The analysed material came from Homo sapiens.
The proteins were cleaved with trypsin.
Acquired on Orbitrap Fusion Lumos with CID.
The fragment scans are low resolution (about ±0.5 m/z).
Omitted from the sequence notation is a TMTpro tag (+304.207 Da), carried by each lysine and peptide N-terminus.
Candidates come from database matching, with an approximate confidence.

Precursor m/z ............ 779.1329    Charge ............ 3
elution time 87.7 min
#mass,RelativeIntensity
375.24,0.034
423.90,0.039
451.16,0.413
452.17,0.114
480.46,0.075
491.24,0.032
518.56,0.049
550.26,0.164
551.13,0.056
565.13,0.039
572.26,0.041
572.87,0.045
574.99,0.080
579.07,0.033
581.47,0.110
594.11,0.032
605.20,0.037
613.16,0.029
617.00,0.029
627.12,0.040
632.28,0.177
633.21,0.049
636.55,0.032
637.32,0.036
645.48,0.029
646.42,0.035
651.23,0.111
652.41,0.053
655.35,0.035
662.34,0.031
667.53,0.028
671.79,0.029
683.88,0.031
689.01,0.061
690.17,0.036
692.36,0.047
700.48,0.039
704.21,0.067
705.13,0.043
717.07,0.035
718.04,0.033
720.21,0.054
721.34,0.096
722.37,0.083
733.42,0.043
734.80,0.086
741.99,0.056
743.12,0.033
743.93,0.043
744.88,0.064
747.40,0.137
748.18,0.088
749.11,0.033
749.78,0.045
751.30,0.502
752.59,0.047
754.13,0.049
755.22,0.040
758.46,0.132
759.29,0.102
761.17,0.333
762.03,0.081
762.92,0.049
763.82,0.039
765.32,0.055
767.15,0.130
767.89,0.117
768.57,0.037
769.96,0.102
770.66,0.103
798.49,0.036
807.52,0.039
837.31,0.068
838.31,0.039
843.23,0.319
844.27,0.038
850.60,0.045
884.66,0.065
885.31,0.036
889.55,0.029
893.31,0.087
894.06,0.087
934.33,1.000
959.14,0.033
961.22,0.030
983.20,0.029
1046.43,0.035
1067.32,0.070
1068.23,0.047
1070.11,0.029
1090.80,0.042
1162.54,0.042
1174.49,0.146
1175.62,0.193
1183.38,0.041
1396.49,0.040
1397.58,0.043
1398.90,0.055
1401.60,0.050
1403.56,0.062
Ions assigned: 451.16 = y1 +K, 550.26 = y2 +V, 651.23 = y3 +T, 722.37 = y4 +A, 581.47 = y8²⁺, 747.40 = b4, 1046.43 = b7 +VLS, 1174.49 = b8 +Q, 843.23 = b13²⁺, 734.80 = b11-H2O²⁺ or b11-NH3²⁺, 893.31 = b14²⁺ or y14-H2O²⁺, 934.33 = b15-H2O²⁺ or y6-NH3, 452.17 = y1 M+1, 551.13 = y2 M+1, 652.41 = y3 M+1
ID: QVTNVLSQPLTQATVK
Match confidence: 99%
Modifications: only the fixed ones | Elemental formula: C91[13C]14H181N23[15N]4O31 | Monoisotopic mass: 2334.3768 Da | Mass error: +0.0 ppm | Matched intensity: 36% | Precursor neutral mass: 2334.377 Da | Order taken from the database: Q1-N4, V5-S7, P9-Q12